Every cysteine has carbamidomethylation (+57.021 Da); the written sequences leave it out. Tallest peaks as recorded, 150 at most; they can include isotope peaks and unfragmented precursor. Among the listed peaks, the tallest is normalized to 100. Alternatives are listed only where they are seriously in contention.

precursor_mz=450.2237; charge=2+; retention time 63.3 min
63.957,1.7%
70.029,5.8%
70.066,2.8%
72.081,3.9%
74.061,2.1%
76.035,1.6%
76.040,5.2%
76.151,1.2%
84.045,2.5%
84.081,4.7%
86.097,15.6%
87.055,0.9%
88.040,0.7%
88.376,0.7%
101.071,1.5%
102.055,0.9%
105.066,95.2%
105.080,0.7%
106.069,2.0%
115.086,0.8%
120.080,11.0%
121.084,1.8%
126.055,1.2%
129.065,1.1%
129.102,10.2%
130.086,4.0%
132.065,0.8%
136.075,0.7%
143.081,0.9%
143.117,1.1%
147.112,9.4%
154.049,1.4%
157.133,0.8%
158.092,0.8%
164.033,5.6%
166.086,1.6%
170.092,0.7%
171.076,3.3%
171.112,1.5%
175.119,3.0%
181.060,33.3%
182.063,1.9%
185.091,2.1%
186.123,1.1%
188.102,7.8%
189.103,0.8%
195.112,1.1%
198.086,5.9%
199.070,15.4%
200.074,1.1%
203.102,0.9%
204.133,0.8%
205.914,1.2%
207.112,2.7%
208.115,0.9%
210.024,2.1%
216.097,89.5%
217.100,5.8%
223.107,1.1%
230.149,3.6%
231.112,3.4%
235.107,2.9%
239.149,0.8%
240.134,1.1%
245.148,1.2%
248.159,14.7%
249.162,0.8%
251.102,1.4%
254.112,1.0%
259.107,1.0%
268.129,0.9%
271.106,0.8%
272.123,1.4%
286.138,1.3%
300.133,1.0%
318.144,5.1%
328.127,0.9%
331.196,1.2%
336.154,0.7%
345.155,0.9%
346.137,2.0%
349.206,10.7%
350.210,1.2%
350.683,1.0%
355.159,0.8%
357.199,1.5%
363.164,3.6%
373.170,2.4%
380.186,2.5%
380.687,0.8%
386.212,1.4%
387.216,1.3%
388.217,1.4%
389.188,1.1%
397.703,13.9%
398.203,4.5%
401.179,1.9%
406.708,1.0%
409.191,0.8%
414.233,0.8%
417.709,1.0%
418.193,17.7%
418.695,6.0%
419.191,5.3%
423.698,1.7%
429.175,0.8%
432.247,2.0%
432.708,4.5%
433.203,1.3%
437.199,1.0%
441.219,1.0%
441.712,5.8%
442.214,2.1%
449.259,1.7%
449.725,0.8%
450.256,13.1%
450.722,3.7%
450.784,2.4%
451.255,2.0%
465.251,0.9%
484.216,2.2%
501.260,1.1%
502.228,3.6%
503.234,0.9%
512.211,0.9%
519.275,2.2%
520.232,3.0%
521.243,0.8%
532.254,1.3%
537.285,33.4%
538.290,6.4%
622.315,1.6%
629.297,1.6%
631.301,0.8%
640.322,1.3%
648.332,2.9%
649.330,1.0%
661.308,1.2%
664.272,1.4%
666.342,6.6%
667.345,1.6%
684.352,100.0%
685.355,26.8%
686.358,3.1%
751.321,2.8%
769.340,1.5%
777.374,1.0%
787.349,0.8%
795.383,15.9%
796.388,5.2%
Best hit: SQFSTTTK [99%]
Formula: C38H62N10O15; Theoretical neutral mass: 898.4396 Da; Neutral mass: 898.433 Da; Peptide ends: one end was not made by the enzyme; Order taken from the database: S4-T5
Assigned peaks:
147.112: y1
248.159: y2
349.206: y3
537.285: y5
684.352: y6
406.708: y7 2+
216.097: b2
363.164: b3
129.102: y1-H2O
130.086: y1-NH3
230.149: y2-H2O
331.196: y3-H2O
432.247: y4-H2O
519.275: y5-H2O
666.342: y6-H2O
795.383: y7-NH3
397.703: y7-H2O 2+
198.086: b2-H2O
199.070: b2-NH3
345.155: b3-H2O
346.137: b3-NH3
188.102: a2
441.219: p-H2O 2+
441.712: p-NH3 2+
185.091: int. TT-H2O
203.102: int. TT
207.112: int. FS-CO
235.107: int. FS
318.144: int. FST-H2O
336.154: int. FST
437.199: int. FSTT
74.061: immonium T
84.045: immonium Q-NH3
84.081: immonium K-NH3
101.071: immonium Q
120.080: immonium F
121.084: immonium F M+1
189.103: a2 M+1
200.074: b2-NH3 M+1
208.115: int. FS-CO M+1
217.100: b2 M+1
249.162: y2 M+1
350.210: y3 M+1
398.203: y7-H2O 2+ M+1
442.214: p-NH3 2+ M+1
538.290: y5 M+1
667.345: y6-H2O M+1
685.355: y6 M+1
686.358: y6 M+2
796.388: y7-NH3 M+1

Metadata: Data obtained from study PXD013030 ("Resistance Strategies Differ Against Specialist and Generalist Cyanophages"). Recorded for this sample: organism: Synechococcus; treatment: cyanophage infection. For digestion, trypsin was used. Mass spectrometer: Q Exactive. Fragmentation method: HCD.